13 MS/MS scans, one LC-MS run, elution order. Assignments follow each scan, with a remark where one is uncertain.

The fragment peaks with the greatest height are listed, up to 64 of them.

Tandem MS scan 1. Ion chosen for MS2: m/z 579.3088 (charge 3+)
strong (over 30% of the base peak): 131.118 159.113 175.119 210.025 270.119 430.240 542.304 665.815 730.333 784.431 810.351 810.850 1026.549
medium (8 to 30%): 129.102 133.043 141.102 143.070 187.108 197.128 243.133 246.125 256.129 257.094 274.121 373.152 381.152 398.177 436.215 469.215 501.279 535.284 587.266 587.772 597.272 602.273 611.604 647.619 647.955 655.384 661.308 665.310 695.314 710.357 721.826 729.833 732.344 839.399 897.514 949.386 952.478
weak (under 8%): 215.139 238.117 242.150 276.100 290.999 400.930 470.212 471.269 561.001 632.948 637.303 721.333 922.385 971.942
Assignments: y2 = 270.119; y3 = 398.177; y4 = 469.215; y5 = 597.272; y6 = 710.357; y7 = 839.399; y8 = 952.478; b4 = 471.269; b5 = 542.304; b6 = 655.384; b7 = 784.431; b8 = 897.514; b9 = 1026.549; y3-17 = 381.152
Plausible peptides:
1. RTVNALEIELQAQHN | 99%
Mods: none | Formula: C73H122N24O25 | Intensity explained: 32% | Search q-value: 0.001 | Termini: one end was not made by the enzyme

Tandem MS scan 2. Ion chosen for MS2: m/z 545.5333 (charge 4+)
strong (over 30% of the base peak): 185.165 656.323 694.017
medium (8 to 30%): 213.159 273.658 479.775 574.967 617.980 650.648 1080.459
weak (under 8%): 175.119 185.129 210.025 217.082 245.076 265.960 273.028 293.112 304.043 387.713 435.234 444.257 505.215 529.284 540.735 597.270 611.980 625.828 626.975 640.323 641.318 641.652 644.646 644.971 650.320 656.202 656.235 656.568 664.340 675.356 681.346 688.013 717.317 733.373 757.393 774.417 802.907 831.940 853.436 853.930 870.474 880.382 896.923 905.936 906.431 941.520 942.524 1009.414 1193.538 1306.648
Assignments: y1 = 175.119; y4^2 = 273.658; y5 = 675.356; y6 = 774.417; y6^2 = 387.713; y7^2 = 444.257; y8^2 = 479.775; y10^2 = 625.828; y12^2 = 733.373; y14^3 = 574.967; y15^3 = 617.980; y16^3 = 656.323; y17^3 = 694.017; b2 = 213.159; y4-17 = 529.284; y6-17 = 757.393; y7-17 = 870.474; y8-17 = 941.520; y11-17^2 = 681.346; y13-17^2 = 802.907; y14-17^2 = 853.436; a2 = 185.165; int. AL = 185.129; int. N[Deamidated]E-28 = 217.082; int. N[Deamidated]E = 245.076; int. YE = 293.112; y14-17^2 iso1 = 853.930; y8-17 iso1 = 942.524
Plausible peptides:
1. VLN[Deamidated]ETRSQYEALVETNRR | 85%
2. VLNETR[Deamidated]SQYEALVETNRR | 5%
The peaks do not settle the modification site.
Mods: deamidation on N3 | Formula: C91H151N29O33 | Intensity explained: 77% | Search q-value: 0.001

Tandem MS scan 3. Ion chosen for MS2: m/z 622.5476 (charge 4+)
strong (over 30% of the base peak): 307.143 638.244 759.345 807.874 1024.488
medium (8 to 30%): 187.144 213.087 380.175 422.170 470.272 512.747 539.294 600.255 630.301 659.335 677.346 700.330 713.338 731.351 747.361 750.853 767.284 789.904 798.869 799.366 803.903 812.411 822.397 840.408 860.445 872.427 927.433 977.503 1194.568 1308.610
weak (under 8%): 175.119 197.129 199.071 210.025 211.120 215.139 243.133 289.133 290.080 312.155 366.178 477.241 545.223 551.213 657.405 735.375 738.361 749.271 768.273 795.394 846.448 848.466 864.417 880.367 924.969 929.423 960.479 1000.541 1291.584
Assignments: y2 = 307.143; y3 = 422.170; y4 = 551.213; y5 = 638.244; y6 = 767.284; y7 = 880.367; y11^2 = 700.330; y12^2 = 750.853; y13^2 = 807.874; y14^2 = 864.417; b4 = 470.272; b5 = 630.301; b6 = 759.345; b6^2 = 380.175; b7 = 872.427; b12^2 = 747.361; b13^2 = 803.903; b14^2 = 860.445; b15^2 = 924.969; y2-18 = 289.133; y6-18 = 749.271; y13-18^2 = 798.869; y13-17^2 = 799.366; b2-17 = 211.120; b12-18^2 = 738.361; b13-17^2 = 795.394; b17-17^2 = 1024.488; a6 = 731.351; int. LE-28 = 215.139; int. LE = 243.133; int. EC[Carbamidomethyl] = 290.080
Plausible peptides:
1. ARLEC[Carbamidomethyl]EINTYRSLLESEDC[Carbamidomethyl]K as its M+1 isotope | 99%
Mods: carbamidomethylation on C5 and carbamidomethylation on C19 | Formula: C102H168N30O38S2 | Intensity explained: 63% | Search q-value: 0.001

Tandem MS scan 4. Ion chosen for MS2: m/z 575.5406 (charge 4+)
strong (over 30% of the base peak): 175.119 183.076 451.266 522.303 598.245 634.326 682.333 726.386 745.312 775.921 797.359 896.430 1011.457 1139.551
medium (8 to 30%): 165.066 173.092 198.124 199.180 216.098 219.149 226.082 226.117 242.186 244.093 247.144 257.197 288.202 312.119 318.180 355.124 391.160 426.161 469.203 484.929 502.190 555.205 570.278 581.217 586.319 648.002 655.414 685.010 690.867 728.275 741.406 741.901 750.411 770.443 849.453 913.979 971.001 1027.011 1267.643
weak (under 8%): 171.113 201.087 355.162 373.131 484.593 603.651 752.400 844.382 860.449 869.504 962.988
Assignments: y6 = 682.333; y7 = 797.359; y8 = 896.430; y9 = 1011.457; y10 = 1139.551; y10^2 = 570.278; y11 = 1267.643; y11^2 = 634.326; y12^2 = 690.867; b2 = 173.092; b3-18 = 226.117; b4-18 = 355.162; b5-18 = 469.203; b6-18 = 598.245; b7-18 = 745.312; b8-18 = 844.382; int. GL = 171.113; int. AE-18 = 183.076; int. AE = 201.087; int. EN-28 = 216.098; int. FV-28 = 219.149; int. EN-18 = 226.082; int. EN = 244.093; int. FV = 247.144
Plausible peptides:
1. TAAENEFVGLKKDVDAAFMN[Deamidated]K | 80%

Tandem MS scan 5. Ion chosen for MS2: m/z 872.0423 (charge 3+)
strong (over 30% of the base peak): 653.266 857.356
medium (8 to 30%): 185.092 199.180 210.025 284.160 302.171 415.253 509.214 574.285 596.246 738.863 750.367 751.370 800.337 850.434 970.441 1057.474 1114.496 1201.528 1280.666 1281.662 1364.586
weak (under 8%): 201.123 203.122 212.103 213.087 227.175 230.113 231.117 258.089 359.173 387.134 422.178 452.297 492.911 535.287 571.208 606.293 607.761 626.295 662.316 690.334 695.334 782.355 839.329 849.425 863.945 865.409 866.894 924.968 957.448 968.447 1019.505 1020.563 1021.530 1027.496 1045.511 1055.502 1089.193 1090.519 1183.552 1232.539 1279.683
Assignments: y3 = 422.178; y4 = 509.214; y5 = 596.246; y6 = 653.266; y7 = 800.337; y8 = 857.356; y9 = 970.441; y10 = 1057.474; y11 = 1114.496; y12 = 1201.528; y13 = 1364.586; b3 = 302.171; b4 = 415.253; b6 = 662.316; b3-18 = 284.160; b11-18 = 1232.539; int. SP = 185.092; int. LL-28 = 199.180; int. SL = 201.123; int. LL = 227.175; int. PC[Carbamidomethyl] = 258.089; int. PC[Carbamidomethyl]Q[Deamidated] = 387.134
Plausible peptides:
1. TSLLC[Carbamidomethyl]SPC[Carbamidomethyl]Q[Deamidated]TTYSGSLGFGSSSC[Carbamidomethyl]R | 85%
2. TSLLC[Carbamidomethyl]SPC[Carbamidomethyl]QTTYSGSLGFGSSSC[Carbamidomethyl]R as its M+1 isotope | 10%
Either deamidation, or the instrument picked a heavier isotope.
Mods: carbamidomethylation on C5, carbamidomethylation on C8, deamidation on Q9 and carbamidomethylation on C23 | Formula: C106H168N30O41S3 | Intensity explained: 55% | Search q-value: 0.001

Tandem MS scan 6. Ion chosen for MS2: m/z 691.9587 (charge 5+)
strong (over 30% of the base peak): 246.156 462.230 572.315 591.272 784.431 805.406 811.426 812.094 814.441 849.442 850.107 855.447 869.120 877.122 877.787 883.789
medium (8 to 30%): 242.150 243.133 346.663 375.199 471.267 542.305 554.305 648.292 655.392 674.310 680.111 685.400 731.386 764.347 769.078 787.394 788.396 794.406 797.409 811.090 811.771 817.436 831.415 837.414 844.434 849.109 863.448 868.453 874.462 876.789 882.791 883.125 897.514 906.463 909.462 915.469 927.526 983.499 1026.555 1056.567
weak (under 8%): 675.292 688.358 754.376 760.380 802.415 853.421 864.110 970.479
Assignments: y2 = 246.156; y3 = 375.199; y4 = 462.230; y5 = 591.272; y6^2 = 346.663; y7 = 805.406; b4 = 471.267; b5 = 572.315; b6 = 685.400; b7 = 814.441; b8 = 927.526; b9 = 1056.567; b14^2 = 817.436; b19^3 = 731.386; b20^3 = 769.078; b21^3 = 812.094; b22^3 = 850.107; b23^3 = 883.789; y6-18 = 674.310; y6-17 = 675.292; y7-18 = 787.394; y17-18^2 = 970.479; b5-18 = 554.305; b7-17 = 797.409; int. LQ = 242.150; int. LE = 243.133; y7-18 iso1 = 788.396
Plausible peptides:
1. RTVNTLEIELQAQHSLRDSLENTLTESEAR as its M+2 isotope | 98%
Mods: none | Formula: C143H241N45O54 | Intensity explained: 56% | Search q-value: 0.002

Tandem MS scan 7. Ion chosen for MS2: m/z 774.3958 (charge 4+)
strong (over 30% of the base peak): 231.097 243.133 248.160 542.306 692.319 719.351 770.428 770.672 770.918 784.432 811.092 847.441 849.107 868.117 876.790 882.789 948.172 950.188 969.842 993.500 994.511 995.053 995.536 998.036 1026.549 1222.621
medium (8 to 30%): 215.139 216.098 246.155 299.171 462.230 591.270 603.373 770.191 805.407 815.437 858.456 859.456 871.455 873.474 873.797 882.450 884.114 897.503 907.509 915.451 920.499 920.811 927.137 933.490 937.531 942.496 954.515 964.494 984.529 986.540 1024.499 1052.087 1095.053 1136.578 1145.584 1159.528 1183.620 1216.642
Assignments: y2 = 246.155; y4 = 462.230; y5 = 591.270; y6 = 692.319; y7 = 805.407; b3 = 299.171; b19^2 = 1095.053; b20^2 = 1145.584; y16-18^2 = 915.451; b9-18 = 964.494; b20-18^2 = 1136.578
Plausible peptides:
1. NALEIELQAQHNLRDSLENTLTESEAR | 90%
Mods: none | Formula: C128H212N40O49 | Intensity explained: 15% | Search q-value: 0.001 | Termini: one end was not made by the enzyme

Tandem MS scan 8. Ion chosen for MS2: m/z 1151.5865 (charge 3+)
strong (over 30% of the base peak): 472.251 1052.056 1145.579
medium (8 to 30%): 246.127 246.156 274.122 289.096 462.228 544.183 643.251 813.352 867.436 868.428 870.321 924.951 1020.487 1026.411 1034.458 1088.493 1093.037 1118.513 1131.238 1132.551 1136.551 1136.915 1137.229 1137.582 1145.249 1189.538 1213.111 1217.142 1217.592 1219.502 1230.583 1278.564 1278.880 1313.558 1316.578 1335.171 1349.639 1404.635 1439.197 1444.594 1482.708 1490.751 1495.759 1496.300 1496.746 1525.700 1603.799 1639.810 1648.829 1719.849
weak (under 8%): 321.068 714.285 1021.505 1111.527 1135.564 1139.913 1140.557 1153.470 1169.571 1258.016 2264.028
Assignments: y2 = 246.156; y4 = 462.228; y9 = 1020.487; y15^2 = 867.436; y21^2 = 1213.111; y26^2 = 1490.751; b4 = 472.251; b18^2 = 1052.056; b26^2 = 1495.759; b28^2 = 1603.799; y29-17^2 = 1639.810; prec-18^3 = 1145.249; prec-17^3 = 1145.579
Plausible peptides:
1. RTVN[Deamidated]ALEIELQAQHNLRDSLENTLTESEAR as its M+1 isotope | 55%

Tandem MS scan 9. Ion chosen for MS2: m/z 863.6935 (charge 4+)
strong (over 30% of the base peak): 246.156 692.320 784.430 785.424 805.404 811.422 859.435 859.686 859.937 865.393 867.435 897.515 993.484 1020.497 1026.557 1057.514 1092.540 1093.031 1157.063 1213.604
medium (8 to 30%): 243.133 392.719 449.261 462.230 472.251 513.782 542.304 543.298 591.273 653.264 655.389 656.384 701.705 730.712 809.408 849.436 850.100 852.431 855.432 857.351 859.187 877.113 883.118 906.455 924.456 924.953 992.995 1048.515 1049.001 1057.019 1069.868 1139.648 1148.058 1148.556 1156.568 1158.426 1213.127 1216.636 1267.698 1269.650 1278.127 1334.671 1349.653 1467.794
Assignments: y2 = 246.156; y4 = 462.230; y5 = 591.273; y6 = 692.320; y7 = 805.404; y8 = 906.455; y9 = 1020.497; y12 = 1349.653; y15^2 = 867.435; y16^2 = 924.953; y17^2 = 993.484; y18^2 = 1057.514; y19^2 = 1093.031; y20^2 = 1157.063; y21^2 = 1213.604; y21^3 = 809.408; y22^2 = 1278.127; y23^2 = 1334.671; b5 = 542.304; b6 = 655.389; b7 = 784.430; b7^2 = 392.719; b8 = 897.515; b8^2 = 449.261; b9 = 1026.557; b9^2 = 513.782; b10 = 1139.648; b11 = 1267.698; b15^2 = 859.937; b18^3 = 701.705; b19^3 = 730.712; b21^2 = 1216.636; b21^3 = 811.422; b22^3 = 849.436; b23^3 = 883.118; y18-18^2 = 1048.515; y18-17^2 = 1049.001; y20-18^2 = 1148.058; y20-17^2 = 1148.556; prec-18^4 = 859.187; prec-17^4 = 859.435; int. LE = 243.133; int. LRDS = 472.251; prec-17^4 iso1 = 859.686
Plausible peptides:
1. RTVNALEIELQAQHN[Deamidated]LRDSLENTLTESEAR | 85%
2. RTVNALEIELQAQ[Deamidated]HNLRDSLENTLTESEAR | 10%
The peaks do not settle the modification site.
Mods: deamidation on N15 | Formula: C143H239N45O54 | Intensity explained: 80% | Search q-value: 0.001

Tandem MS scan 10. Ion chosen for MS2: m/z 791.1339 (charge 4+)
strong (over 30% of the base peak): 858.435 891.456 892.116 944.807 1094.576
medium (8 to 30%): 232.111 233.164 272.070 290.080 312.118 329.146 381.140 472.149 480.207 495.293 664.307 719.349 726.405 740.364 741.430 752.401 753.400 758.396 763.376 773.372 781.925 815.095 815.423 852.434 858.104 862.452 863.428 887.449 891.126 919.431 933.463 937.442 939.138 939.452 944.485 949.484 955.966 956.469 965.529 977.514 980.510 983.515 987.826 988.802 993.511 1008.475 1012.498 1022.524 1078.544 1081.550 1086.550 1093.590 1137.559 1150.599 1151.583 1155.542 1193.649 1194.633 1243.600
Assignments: y4 = 495.293; y8 = 965.529; y9 = 1094.576; y10 = 1193.649; y15^2 = 887.449; y20^3 = 753.400; y22^3 = 815.423; y23^3 = 858.435; y24^3 = 891.456; y25^3 = 944.807; y26^3 = 987.826; b3-18 = 312.118; b4-18 = 472.149
Plausible peptides:
1. EAEC[Carbamidomethyl]VEADSGRLASELNHVQ[Deamidated]EVLEGYKK | 75%
2. EAEC[Carbamidomethyl]VEADSGRLASELN[Deamidated]HVQEVLEGYKK | 10%
The peaks do not settle the modification site.

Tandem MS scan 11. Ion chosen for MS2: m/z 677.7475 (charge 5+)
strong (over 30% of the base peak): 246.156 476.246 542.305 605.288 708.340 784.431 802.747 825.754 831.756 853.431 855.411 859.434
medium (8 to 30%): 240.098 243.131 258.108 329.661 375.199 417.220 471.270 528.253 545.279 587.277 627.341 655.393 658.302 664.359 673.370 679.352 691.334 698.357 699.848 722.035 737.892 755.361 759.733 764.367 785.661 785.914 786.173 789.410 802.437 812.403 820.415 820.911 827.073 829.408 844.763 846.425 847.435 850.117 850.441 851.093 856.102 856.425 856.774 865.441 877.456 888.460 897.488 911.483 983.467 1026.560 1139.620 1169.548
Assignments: y2 = 246.156; y3 = 375.199; y4 = 476.246; y5 = 605.288; y7 = 789.410; y22^3 = 829.408; b4 = 471.270; b5 = 542.305; b6 = 655.393; b7 = 784.431; b9 = 1026.560; b14^2 = 802.437; b18^3 = 698.357; b19^3 = 722.035; b20^3 = 759.733; b21^3 = 802.747; b22^3 = 831.756; b23^3 = 865.441; y5-18 = 587.277; y6-18^2 = 329.661
Plausible peptides:
1. RTVNALEIELQAQHSMRDALESTLAETEAR as its M+2 isotope | 99%
Mods: none | Formula: C140H236N44O51S | Intensity explained: 44% | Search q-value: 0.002

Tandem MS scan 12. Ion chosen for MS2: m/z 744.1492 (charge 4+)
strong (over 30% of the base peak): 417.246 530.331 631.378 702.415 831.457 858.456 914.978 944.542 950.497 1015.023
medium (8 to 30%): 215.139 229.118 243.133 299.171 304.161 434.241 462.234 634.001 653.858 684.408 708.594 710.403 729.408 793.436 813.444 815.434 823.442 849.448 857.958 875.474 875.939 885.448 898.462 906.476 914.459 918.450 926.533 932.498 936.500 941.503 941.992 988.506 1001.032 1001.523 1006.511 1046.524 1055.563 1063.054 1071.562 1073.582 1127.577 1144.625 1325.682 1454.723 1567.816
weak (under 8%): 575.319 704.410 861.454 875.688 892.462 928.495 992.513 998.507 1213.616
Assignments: y2 = 304.161; y3 = 417.246; y4 = 530.331; y5 = 631.378; y6 = 702.415; y7 = 831.457; y8 = 944.542; y9 = 1073.582; y10 = 1144.625; b3 = 299.171; b4 = 462.234; b5 = 575.319; b12^2 = 729.408; b13^2 = 793.436; b14^2 = 857.958; b15^2 = 914.978; b16^2 = 950.497; b16^3 = 634.001; b17^2 = 1015.023; b18^2 = 1071.562; y6-18 = 684.408; y7-18 = 813.444; y8-18 = 926.533; y9-18 = 1055.563; b7-17 = 815.434; b14-17^2 = 849.448; b15-17^2 = 906.476; b16-18^2 = 941.503; b16-17^2 = 941.992; b17-17^2 = 1006.511; b18-17^2 = 1063.054; b21-17^2 = 1213.616; a4 = 434.241; int. TL = 215.139; int. LE = 243.133; b14^2 iso1 = 858.456
Plausible peptides:
1. LANYLEKVRQLEQENAELEATLLER as its M+1 isotope | 99%
Mods: none | Formula: C129H214N36O44 | Intensity explained: 78% | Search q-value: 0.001

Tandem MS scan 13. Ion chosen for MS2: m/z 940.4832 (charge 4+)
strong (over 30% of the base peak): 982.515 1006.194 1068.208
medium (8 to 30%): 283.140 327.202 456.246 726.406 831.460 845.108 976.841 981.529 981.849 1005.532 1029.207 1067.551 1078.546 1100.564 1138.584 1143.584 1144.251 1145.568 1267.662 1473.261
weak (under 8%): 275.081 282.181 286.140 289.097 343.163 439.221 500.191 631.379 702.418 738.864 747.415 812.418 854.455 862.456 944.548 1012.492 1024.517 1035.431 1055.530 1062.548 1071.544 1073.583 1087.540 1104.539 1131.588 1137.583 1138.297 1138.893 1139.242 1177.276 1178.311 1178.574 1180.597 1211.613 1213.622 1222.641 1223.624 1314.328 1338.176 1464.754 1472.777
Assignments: y14^2 = 862.456; y21^2 = 1267.662; b3 = 327.202; b4 = 456.246; b8 = 812.418; y9-17 = 1071.544; y19-17^2 = 1145.568; y25-18^2 = 1464.754; b4-17 = 439.221; b21-18^2 = 1137.583
Plausible peptides:
1. LNVEVDAAPTVDLNQVLNETRSQYEALVETN[Deamidated]RR as its M+1 isotope | 30%
2. LNVEVDAAPTVDLN[Deamidated]QVLNETRSQYEALVETNRR as its M+1 isotope | 10%
3. LNVEVDAAPTVDLNQVLN[Deamidated]ETRSQYEALVETNRR as its M+1 isotope | 5%
4. LNVEVDAAPTVDLNQVLNETRSQYEALVETNRR as its M+2 isotope | 5%
Either deamidation, or the instrument picked a heavier isotope.

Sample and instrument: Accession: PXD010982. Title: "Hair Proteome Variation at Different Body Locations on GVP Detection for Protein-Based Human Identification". Organism of origin: Homo sapiens. The study examines how the hair proteome varies between body locations (head, arm, pubic) and whether this affects detection of genetically variant peptides used for protein-based human identification. Single one-inch hairs from three individuals, four replicate hairs per body location, were analysed by bottom-up proteomics, including one replicate set prepared by protein/DNA co-extraction. Recorded for this sample: material: hair. The digesting enzyme was trypsin. Run on Q Exactive, fragmented with HCD.